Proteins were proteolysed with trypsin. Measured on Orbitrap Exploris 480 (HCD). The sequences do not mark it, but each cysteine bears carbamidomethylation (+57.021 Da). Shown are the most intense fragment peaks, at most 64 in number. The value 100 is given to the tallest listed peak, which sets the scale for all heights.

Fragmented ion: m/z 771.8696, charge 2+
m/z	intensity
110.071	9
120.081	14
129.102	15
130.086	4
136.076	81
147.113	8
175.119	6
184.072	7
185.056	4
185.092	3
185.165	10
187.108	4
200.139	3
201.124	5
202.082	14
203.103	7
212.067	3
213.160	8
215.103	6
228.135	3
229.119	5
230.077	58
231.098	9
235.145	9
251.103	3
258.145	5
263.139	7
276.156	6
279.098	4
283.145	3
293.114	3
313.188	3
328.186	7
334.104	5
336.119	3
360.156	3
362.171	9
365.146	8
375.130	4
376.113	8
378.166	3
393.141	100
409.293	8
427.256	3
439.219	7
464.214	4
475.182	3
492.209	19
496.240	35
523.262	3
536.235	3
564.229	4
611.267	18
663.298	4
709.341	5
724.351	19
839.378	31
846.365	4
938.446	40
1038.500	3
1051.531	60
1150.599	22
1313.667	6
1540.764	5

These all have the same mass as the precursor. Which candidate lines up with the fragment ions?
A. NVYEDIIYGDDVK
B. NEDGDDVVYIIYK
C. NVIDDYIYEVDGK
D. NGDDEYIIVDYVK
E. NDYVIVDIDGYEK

E fits best.

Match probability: 99%
Fragment assignments:
129.10	y1-H2O
130.09	y1-NH3
136.08	immonium Y
147.11	y1
185.17	int VI-CO
187.11	int VD-CO
201.12	int DI-CO
202.08	a2
212.07	b2-H2O
213.16	int VI
215.10	int VD
229.12	int DI
230.08	b2
235.15	int YV-CO
251.10	int DY-CO
258.15	y2-H2O
263.14	int YV
276.16	y2
279.10	int DY
293.11	int YE
328.19	int IVD
336.12	int DGY
365.15	a3
375.13	b3-H2O
376.11	b3-NH3
378.17	int DYV
393.14	b3
427.26	int VIVD
439.22	y3
464.21	a4
475.18	b4-NH3
492.21	b4
496.24	y4
611.27	y5
724.35	y6
839.38	y7
938.45	y8
1051.53	y9
1150.60	y10
1313.67	y11